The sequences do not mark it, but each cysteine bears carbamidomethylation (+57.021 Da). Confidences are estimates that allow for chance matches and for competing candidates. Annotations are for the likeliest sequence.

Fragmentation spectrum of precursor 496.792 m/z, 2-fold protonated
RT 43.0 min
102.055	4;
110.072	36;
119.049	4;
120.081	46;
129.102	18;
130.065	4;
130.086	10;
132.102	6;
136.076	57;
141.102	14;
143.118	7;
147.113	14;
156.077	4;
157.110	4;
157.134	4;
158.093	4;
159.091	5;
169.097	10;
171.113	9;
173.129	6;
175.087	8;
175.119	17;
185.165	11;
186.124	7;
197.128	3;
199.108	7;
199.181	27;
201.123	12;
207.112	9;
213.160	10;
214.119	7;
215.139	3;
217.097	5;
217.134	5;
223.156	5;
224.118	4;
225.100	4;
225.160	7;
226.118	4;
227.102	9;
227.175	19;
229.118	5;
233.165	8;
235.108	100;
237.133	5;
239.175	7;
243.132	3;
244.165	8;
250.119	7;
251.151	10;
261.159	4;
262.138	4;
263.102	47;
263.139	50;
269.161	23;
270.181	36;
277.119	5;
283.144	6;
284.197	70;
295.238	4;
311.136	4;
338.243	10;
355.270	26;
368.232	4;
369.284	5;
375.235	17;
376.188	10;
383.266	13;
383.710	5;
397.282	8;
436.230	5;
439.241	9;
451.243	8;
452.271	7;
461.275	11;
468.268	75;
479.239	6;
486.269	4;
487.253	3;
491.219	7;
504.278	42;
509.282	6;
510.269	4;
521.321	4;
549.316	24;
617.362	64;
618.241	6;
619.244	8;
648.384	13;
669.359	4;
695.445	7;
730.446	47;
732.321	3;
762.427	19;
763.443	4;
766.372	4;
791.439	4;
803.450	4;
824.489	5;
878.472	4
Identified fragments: y(1) (132.102) | y(2) (269.161) | y(3) (368.232) | y(6) (695.445) | y(7) (824.489) | y(8)²⁺ (461.275) | b(2) (169.097) | y(2)-H2O (251.151) | y(8)-H2O²⁺ (452.271) | a(2) (141.102) | imm. E (102.055) | imm. H (110.072)
Call: APETLLVHL
ID confidence: 65%
Next best: none
Neutral mass: 991.569 Da

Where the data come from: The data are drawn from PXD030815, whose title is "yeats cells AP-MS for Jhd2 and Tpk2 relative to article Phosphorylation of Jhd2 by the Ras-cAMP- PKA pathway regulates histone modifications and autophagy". The sample derives from Saccharomyces cerevisiae. Recorded for this sample: material: affinity-purified protein complexes from cell lysate; medium: YPD rich medium; time: grown to OD600 1.0; extract: anti-FLAG or IgG bead affinity purification, on-bead trypsin digest. The protease used was trypsin. Peptides were fragmented with HCD and the spectra were recorded on Q Exactive HF.